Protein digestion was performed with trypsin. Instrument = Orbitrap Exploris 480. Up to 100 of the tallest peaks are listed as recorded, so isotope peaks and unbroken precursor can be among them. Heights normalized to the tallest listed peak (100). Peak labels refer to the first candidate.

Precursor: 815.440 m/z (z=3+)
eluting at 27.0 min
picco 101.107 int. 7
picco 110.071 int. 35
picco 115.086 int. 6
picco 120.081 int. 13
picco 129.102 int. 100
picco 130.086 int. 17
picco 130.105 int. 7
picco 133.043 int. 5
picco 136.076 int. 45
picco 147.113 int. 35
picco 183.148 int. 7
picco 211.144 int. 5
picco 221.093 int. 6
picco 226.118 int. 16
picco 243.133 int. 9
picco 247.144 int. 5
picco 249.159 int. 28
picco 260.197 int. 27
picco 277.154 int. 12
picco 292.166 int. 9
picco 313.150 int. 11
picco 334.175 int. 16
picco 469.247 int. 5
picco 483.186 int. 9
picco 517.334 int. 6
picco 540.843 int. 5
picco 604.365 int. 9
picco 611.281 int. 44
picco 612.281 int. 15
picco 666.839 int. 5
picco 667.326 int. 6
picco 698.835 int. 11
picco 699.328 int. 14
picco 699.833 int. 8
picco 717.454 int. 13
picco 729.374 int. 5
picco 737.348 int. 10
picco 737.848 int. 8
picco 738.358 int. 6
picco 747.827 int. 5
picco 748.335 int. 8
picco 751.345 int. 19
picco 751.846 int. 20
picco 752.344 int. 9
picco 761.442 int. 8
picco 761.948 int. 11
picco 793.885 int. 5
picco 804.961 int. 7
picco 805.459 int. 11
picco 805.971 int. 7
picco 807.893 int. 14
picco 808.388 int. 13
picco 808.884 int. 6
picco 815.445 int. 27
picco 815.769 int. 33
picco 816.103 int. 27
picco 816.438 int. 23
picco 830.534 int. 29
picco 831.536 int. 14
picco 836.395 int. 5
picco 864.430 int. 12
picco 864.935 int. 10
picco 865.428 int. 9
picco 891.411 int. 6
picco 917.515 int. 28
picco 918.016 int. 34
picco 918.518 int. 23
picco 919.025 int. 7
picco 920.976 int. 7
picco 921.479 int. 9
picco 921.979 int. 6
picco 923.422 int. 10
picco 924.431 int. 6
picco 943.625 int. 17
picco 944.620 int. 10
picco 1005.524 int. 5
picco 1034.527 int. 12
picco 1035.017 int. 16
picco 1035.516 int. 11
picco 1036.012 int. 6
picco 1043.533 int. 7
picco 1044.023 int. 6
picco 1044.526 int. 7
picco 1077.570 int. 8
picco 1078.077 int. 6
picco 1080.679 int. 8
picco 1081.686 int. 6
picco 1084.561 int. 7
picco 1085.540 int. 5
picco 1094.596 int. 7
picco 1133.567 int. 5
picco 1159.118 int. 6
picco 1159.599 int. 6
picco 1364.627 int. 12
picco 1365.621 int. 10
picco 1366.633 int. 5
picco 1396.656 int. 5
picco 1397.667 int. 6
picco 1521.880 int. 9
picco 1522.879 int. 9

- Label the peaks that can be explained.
  101.107 (a1), 110.071 (imm. H), 120.081 (imm. F), 129.102 (y1-H2O), 130.086 (y1-NH3), 130.105 (y1-H2O iso1), 133.043 (imm. C(cam)), 136.076 (imm. Y), 147.113 (y1), 183.148 (internal PL-CO), 211.144 (internal PL), 221.093 (internal YG), 226.118 (internal PQ), 260.197 (y2), 292.166 (b2), 313.150 (internal PQS), 483.186 (internal YGFD), 517.334 (y5), 540.843 (y10++), 604.365 (y6), 611.281 (b5), 612.281 (b5 iso1), 717.454 (y7), 751.345 (b13++), 751.846 (b13++ iso1), 752.344 (b13++ iso2), 761.442 (y14++), 761.948 (y14++ iso1), 804.961 (y15++), 805.459 (y15++ iso1), 807.893 (b14++), 808.388 (b14++ iso1), 808.884 (b14++ iso2), 830.534 (y8), 831.536 (y8 iso1), 836.395 (b7), 864.430 (b15++), 864.935 (b15++ iso1), 917.515 (y17++), 918.016 (y17++ iso1), 918.518 (y17++ iso2), 919.025 (y17++ iso3), 920.976 (b16++), 921.479 (b16++ iso1), 921.979 (b16++ iso2), 923.422 (b8), 924.431 (b8 iso1), 943.625 (y9), 944.620 (y9 iso1), 1034.527 (b19-H2O++), 1043.533 (b19++), 1080.679 (y10), 1081.686 (y10 iso1), 1084.561 (b20-NH3++), 1133.567 (b10), 1364.627 (b12), 1365.621 (b12 iso1), 1366.633 (b12 iso2), 1521.880 (y14), 1522.879 (y14 iso1)

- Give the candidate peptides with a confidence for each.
  #1 KYGFDPQSPLC[+57.0215]AHIILSGTVIK (high, 99%)

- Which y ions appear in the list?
  y1, y2, y5, y6, y7, y8, y9, y10, y14, y15 and y17.

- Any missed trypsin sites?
  1 missed: after K1.